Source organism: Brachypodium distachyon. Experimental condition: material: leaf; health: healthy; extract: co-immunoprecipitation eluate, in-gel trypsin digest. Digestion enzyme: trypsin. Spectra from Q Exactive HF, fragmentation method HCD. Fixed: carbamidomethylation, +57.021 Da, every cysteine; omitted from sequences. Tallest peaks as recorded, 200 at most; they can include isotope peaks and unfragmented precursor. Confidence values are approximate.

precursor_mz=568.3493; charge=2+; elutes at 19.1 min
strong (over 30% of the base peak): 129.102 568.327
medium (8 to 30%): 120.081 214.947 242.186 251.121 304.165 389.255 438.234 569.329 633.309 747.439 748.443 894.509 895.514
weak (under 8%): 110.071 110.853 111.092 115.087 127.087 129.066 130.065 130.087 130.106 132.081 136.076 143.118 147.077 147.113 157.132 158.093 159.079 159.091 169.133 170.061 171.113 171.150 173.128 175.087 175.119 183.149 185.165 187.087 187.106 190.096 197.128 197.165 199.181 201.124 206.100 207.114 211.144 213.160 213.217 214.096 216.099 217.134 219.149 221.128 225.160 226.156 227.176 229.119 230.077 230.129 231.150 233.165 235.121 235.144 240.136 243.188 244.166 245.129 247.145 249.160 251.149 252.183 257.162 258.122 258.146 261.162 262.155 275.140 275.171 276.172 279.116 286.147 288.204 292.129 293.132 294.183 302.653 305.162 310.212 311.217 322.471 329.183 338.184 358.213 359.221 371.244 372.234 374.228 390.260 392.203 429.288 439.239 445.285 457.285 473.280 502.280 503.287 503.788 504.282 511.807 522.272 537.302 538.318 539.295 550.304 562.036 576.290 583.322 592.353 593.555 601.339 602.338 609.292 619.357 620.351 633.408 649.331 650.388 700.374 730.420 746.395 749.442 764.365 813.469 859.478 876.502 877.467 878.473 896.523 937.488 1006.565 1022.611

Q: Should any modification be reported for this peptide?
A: No.

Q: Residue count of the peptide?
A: Residues: 9.

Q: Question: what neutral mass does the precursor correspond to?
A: A neutral mass of 1134.684 Da follows from (m/z − 1.00728) × 2.

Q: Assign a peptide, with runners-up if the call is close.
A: IKFPLVYQK
Probability: 99%

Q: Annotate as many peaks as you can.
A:
120.081: immonium F
129.102: y1-H2O
130.087: y1-NH3
130.106: y1-H2O M+1
136.076: immonium Y
147.113: y1
225.160: b2-NH3
235.144: b4-NH3(2+)
242.186: b2
243.188: b2 M+1
257.162: y2-H2O
258.146: y2-NH3
275.171: y2
310.212: int PLV
311.217: int PLV M+1
358.213: int FPL
371.244: b3-H2O
374.228: y6(2+)
389.255: b3
390.260: b3 M+1
438.234: y3
439.239: y3 M+1
504.282: int LVYQ
511.807: y8(2+)
537.302: y4
601.339: int PLVYQ
602.338: int PLVYQ M+1
650.388: y5
730.420: y6-NH3
747.439: y6
748.443: y6 M+1
749.442: y6 M+2
894.509: y7
895.514: y7 M+1
896.523: y7 M+2
1022.611: y8

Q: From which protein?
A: 60S ribosomal protein L18a (LOC100825205, I1HQ72), residues 149 to 157 (not unique: other genes encoding it, 2).

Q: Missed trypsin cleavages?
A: Missed cleavage count: 1; located after K2.

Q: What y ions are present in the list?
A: y1, y2, y3, y4, y5, y6, y7 and y8.

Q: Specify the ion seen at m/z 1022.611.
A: The peak at m/z 1022.611 comes from y8, that is, the last 8 residues (KFPLVYQK), charge 1+.